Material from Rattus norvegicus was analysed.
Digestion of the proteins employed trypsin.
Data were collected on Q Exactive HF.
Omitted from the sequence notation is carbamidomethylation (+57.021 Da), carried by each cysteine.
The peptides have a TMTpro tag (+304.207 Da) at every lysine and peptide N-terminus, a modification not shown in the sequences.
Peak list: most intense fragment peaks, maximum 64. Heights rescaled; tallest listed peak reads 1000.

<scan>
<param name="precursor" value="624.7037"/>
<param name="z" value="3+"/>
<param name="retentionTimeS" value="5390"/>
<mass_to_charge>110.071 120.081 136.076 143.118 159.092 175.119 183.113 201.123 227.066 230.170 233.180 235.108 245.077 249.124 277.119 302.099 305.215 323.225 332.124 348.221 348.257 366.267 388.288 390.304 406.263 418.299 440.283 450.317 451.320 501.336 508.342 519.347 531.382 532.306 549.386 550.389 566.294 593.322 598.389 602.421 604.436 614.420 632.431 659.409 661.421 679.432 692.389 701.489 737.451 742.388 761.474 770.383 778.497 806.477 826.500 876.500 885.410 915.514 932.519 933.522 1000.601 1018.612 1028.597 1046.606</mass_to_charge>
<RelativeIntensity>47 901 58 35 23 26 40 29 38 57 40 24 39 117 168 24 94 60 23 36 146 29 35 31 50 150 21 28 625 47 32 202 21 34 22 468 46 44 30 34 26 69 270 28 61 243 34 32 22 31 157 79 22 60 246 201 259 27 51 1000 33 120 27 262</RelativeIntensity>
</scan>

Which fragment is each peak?
ion	m/z
y1	451.320
y2	550.389
y3	679.432
y4	826.500
b1	418.299
b2	519.347
b3	632.431
b4	761.474
b5	876.500
b6	933.522
b7	1046.606
y3-H2O	661.421
b2-H2O	501.336
b3-H2O	614.420
b6-H2O	915.514
b7-H2O	1028.597
a1	390.304
a3	604.436
a7	1018.612
int(ED-H2O)	227.066
int(ED)	245.077
int(FE-CO)	249.124
int(FE)	277.119
int(EDG)	302.099
Imm-F	120.081
cleaved tag	305.215

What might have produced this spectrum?
LTIEDGIFEVK
Match confidence: firm, 99%

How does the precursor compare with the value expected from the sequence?
m/z (calc) = 624.7040; error = -0.4 ppm.

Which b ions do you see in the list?
b1, b2, b3, b4, b5, b6 and b7.

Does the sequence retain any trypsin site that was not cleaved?
There are none.